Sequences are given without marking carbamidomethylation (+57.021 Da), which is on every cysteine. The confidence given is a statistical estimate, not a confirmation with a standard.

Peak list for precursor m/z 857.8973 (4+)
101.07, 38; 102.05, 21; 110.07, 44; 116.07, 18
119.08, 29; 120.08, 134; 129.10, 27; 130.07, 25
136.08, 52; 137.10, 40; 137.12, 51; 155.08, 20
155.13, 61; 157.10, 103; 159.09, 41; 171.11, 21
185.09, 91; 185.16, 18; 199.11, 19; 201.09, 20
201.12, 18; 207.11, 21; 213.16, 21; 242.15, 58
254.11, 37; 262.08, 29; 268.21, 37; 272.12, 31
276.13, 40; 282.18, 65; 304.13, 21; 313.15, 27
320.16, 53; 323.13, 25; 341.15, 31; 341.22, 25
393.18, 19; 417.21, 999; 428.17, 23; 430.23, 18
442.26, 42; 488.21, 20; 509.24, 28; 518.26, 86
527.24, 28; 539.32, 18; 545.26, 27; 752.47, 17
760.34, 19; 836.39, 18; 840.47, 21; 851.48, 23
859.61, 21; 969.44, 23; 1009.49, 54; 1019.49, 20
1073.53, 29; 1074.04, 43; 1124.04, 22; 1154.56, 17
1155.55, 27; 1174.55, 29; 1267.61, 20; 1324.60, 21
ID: SPSSFQFNWTEEDTDR[+10.0083]TCFHGHSLQGVLK[+8.0142] (high, 90%)
Calculated monoisotopic mass: 3427.5647 Da
Intensity explained: 26%
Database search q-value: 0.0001
Explained peaks:
101.07, 38 = imm. Q; 102.05, 21 = imm. E; 110.07, 44 = imm. H; 116.07, 18 = ?
119.08, 29 = ?; 120.08, 134 = imm. F; 129.10, 27 = ?; 130.07, 25 = ?
136.08, 52 = ?; 137.10, 40 = ?; 137.12, 51 = y1-H2O; 155.08, 20 = ?
155.13, 61 = y1; 157.10, 103 = a2; 159.09, 41 = imm. W; 171.11, 21 = ?
185.09, 91 = b2; 185.16, 18 = ?; 199.11, 19 = ?; 201.09, 20 = ?
201.12, 18 = ?; 207.11, 21 = ?; 213.16, 21 = ?; 242.15, 58 = ?
254.11, 37 = b3-H2O; 262.08, 29 = ?; 268.21, 37 = y2; 272.12, 31 = b3
276.13, 40 = ?; 282.18, 65 = ?; 304.13, 21 = ?; 313.15, 27 = ?
320.16, 53 = ?; 323.13, 25 = ?; 341.15, 31 = b4-H2O; 341.22, 25 = ?
393.18, 19 = ?; 417.21, 999 = ?; 428.17, 23 = ?; 430.23, 18 = ?
442.26, 42 = ?; 488.21, 20 = b5-H2O; 509.24, 28 = ?; 518.26, 86 = ?
527.24, 28 = ?; 539.32, 18 = ?; 545.26, 27 = ?; 752.47, 17 = y7
760.34, 19 = ?; 836.39, 18 = ?; 840.47, 21 = ?; 851.48, 23 = ?
859.61, 21 = ?; 969.44, 23 = ?; 1009.49, 54 = ?; 1019.49, 20 = ?
1073.53, 29 = ?; 1074.04, 43 = ?; 1124.04, 22 = y19^2; 1154.56, 17 = ?
1155.55, 27 = ?; 1174.55, 29 = y20^2; 1267.61, 20 = ?; 1324.60, 21 = ?

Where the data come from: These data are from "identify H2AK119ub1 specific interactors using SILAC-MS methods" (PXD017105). The sample was prepared from Homo sapiens. Digestion protease: trypsin. The instrument in this experiment was Q Exactive; ions were fragmented by HCD.